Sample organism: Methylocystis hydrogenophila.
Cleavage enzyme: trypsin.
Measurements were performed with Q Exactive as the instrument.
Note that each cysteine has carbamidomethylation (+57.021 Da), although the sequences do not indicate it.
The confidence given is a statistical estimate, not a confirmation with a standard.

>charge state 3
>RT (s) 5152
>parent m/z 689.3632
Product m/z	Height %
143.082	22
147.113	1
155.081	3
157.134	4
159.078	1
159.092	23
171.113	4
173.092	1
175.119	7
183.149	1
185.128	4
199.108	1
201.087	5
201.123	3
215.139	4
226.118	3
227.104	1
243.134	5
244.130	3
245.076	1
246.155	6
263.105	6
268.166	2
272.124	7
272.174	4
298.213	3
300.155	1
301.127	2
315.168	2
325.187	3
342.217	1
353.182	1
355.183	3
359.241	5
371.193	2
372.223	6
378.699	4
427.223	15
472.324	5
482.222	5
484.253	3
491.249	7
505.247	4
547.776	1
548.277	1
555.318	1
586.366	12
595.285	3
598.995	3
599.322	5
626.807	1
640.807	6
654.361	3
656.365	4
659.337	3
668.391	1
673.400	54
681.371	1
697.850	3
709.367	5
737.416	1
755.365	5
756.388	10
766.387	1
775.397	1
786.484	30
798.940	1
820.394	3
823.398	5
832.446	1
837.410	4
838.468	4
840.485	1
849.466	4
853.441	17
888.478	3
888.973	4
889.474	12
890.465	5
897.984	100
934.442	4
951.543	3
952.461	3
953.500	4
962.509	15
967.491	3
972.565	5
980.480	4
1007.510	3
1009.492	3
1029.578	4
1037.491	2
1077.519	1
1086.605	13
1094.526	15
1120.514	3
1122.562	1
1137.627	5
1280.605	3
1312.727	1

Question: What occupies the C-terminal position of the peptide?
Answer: The residue is arginine (R).

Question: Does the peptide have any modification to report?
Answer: None to report.

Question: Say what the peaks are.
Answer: 143.082 is b2; 157.134 is LA-CO internal; 159.092 is imm W; 171.113 is PT-CO internal; 173.092 is AE-CO internal; 175.119 is y1; 185.128 is LA internal; 199.108 is PT internal; 201.087 is AE internal; 201.123 is LS internal; 226.118 is PQ internal; 227.104 is EP internal; 244.130 is a3; 246.155 is y2; 272.124 is b3; 298.213 is LLA internal; 301.127 is GGW internal; 315.168 is LSN internal; 342.217 is y3-NH3; 359.241 is y3; 472.324 is y4; 484.253 is EPTR internal; 586.366 is y5; 598.995 is y16³⁺; 599.322 is y11-NH3²⁺; 640.807 is b12²⁺; 656.365 is y12²⁺; 673.400 is y6; 709.367 is PTREPQ internal; 755.365 is b7; 786.484 is y7; 798.940 is y14²⁺; 849.466 is y15²⁺; 888.973 is y16-H2O²⁺; 889.474 is y16-NH3²⁺; 897.984 is y16²⁺; 953.500 is y17-H2O²⁺; 962.509 is y17²⁺; 972.565 is y8; 980.480 is b9; 1029.578 is y9; 1037.491 is b10; 1086.605 is y10; 1094.526 is b11; 1280.605 is b12

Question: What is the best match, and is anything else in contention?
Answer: AAEPTREPQGGWLSNLLAR - confident, 99%